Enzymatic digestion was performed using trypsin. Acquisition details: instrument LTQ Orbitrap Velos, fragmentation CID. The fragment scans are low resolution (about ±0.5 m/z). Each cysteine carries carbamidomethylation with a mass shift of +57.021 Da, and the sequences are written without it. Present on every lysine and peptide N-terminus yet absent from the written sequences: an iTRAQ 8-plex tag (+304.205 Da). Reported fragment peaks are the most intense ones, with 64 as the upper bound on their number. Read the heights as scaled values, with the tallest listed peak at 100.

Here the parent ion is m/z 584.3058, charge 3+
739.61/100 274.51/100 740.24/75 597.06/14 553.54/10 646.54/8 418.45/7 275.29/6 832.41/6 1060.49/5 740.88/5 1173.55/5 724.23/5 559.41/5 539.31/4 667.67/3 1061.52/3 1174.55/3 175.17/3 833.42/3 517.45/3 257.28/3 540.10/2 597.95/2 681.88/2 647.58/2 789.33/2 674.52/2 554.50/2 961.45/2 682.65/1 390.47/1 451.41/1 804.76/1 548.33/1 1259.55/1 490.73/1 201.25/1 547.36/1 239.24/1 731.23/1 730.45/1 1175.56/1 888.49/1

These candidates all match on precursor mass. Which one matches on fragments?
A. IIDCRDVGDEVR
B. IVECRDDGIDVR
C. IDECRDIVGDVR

B: IVECRDDGIDVR.

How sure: very high
Fragment matches: 175.17 y1 | 257.28 y2-NH3 | 274.51 y2 | 418.45 b1 | 517.45 b2 | 539.31 b6++ | 553.54 y9++ | 559.41 y5 | 597.06 b7++ | 646.54 b3 | 647.58 b3 isotope | 667.67 y11++ | 674.52 y6 | 681.88 b9++ | 739.61 b10++